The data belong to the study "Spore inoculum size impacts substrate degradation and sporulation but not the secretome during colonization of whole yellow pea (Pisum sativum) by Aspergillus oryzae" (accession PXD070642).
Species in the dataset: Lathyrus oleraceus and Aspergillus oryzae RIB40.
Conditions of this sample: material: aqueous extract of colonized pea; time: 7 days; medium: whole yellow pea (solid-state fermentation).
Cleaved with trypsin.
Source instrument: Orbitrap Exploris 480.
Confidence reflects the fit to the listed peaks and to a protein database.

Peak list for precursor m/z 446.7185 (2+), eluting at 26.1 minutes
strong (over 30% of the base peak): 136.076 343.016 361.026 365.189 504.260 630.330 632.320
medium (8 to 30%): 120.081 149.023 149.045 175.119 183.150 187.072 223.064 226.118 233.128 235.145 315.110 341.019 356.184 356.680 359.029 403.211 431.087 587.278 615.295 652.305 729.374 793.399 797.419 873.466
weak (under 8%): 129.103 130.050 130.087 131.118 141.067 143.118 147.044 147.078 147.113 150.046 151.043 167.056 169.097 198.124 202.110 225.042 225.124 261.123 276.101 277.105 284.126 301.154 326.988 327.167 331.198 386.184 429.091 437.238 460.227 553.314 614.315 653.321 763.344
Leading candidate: YPQTPMR
Conf.: 99%
Runners-up: -
Modifications: none | Formula: C39H61N11O11S | Share of listed intensity explained: 38% | Backbone bonds with an ion: 6 of 6 | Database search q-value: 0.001 | Precursor neutral mass: 891.422 Da
Marked peaks: y1 175.119, y3 403.211, y4 504.260, y5 632.320, y6 729.374, y6++ 365.189, b2 261.123, b5 587.278, y3-NH3 386.184, y5-H2O 614.315, y5-NH3 615.295, y6-H2O++ 356.184, y6-NH3++ 356.680, a2 233.128, int PQT 327.167, Imm-Y 136.076